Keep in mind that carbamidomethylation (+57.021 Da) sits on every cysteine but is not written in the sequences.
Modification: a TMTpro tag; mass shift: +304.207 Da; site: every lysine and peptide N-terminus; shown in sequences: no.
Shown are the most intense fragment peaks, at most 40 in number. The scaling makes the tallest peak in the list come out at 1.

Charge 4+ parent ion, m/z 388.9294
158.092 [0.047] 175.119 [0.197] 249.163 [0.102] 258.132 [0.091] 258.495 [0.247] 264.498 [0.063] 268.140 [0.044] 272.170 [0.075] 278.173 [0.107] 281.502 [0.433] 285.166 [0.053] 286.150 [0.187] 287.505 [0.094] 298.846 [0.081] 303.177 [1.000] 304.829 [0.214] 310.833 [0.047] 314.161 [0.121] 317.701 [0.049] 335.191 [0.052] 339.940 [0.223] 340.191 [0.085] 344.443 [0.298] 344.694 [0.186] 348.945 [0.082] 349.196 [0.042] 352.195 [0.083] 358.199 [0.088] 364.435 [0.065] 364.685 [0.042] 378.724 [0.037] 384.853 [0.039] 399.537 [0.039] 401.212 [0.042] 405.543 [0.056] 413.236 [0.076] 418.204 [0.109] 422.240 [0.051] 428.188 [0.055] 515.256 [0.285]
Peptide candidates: {"S[Phospho]RSRS[Phospho]PDQR": 0.45, "SRS[Phospho]RS[Phospho]PDQR": 0.35, "S[Phospho]RS[Phospho]RSPDQR": 0.15}
From protein: Tight junction protein 1 (TJP1, Q07157)
Position in protein: 311-319
Interpreted peaks (best match): y1 175.119, y2 303.177, y3 418.204, y4 515.256, y4^2 258.132, y1-NH3 158.092, y2-H2O 285.166, y2-NH3 286.150, precursor-H3PO4^4 364.435, precursor-H3PO4^4 iso1 364.685

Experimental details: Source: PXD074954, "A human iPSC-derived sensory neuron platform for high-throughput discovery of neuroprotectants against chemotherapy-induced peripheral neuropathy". The sample under study is from Homo sapiens. Experimental condition: run type: fraction series; extract: Fe-NTA phosphopeptide enrichment; fraction: 7. For digestion, trypsin was used. Fragmentation by HCD; spectra measured on Orbitrap Ascend.